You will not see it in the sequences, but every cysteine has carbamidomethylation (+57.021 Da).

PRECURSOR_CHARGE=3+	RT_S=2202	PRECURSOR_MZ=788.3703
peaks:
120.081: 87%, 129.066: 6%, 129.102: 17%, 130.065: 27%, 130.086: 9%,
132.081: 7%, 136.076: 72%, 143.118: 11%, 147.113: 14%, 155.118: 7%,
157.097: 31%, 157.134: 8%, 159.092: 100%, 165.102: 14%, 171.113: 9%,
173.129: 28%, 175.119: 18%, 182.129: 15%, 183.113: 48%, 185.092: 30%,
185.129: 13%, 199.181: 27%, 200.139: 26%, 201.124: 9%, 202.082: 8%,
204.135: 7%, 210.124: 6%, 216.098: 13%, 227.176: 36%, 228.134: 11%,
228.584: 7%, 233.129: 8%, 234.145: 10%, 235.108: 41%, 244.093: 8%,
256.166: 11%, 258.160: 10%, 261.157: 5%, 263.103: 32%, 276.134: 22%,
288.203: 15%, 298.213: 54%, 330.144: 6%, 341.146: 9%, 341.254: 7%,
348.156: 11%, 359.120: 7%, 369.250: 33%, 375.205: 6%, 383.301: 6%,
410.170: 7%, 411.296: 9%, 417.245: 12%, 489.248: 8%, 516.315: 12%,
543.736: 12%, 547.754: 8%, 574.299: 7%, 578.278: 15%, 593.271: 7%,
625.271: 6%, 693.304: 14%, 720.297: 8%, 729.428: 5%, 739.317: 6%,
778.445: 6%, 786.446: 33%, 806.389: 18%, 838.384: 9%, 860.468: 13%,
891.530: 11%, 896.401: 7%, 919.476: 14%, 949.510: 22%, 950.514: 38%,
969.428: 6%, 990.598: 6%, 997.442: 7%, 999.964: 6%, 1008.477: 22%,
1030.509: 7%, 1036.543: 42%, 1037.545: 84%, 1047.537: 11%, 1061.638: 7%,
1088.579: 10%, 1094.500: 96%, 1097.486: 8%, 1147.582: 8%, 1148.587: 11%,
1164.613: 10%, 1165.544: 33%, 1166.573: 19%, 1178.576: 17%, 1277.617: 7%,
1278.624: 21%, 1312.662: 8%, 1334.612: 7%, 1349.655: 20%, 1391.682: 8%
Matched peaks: 147.11 -> y1+ | 234.15 -> y2+ | 578.28 -> y5+ | 693.30 -> y6+ | 806.39 -> y7+ | 919.48 -> y8+ | 1047.54 -> y9+ | 1178.58 -> y10+ | 1391.68 -> y12+ | 1008.48 -> y17++ | 185.09 -> b2+ | 348.16 -> b3+ | 543.74 -> b9++ | 593.27 -> b10++ | 129.10 -> y1-H2O+ | 130.09 -> y1-NH3+ | 1030.51 -> y9-NH3+ | 999.96 -> y17-NH3++ | 330.14 -> b3-H2O+ | 157.10 -> a2+ | 341.15 -> internal-PQD | 625.27 -> internal-PQDFH | 739.32 -> internal-PQDFHN | 120.08 -> immonium F | 136.08 -> immonium Y
Peptide call: SPYPQDFHNVMQLLDSQESK (99%)
Modifications: none; Chemical formula: C103H155N27O35S; Precursor mass error: -0.4 ppm; Matched intensity: 25%; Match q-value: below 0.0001; Species: Homo sapiens; Observed mass: 2362.089 Da; Order taken from the database: S1-P2, P4-H8, S16-E18
Further peaks fit a co-eluting peptide: DFFQSYGNVVELR, 2+, precursor 787.38. Ions: 175.12 -> y1+ | 263.10 -> b2+ | 288.20 -> y2+ | 410.17 -> b3+ | 417.25 -> y3+ | 516.32 -> y4+ | 729.43 -> y6+ | 786.45 -> y7+ | 949.51 -> y8+ | 1036.54 -> y9+

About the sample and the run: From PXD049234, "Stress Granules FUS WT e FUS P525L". The sample is from Homo sapiens. Sample conditions: material: stress granule immunoprecipitate; genotype: FUS P525L; treatment: anti-GFP pull-down (GFP-G3BP1); stress: sodium arsenite 0.5 mM. Proteins were digested with trypsin. These are HCD spectra acquired on Orbitrap Exploris 480.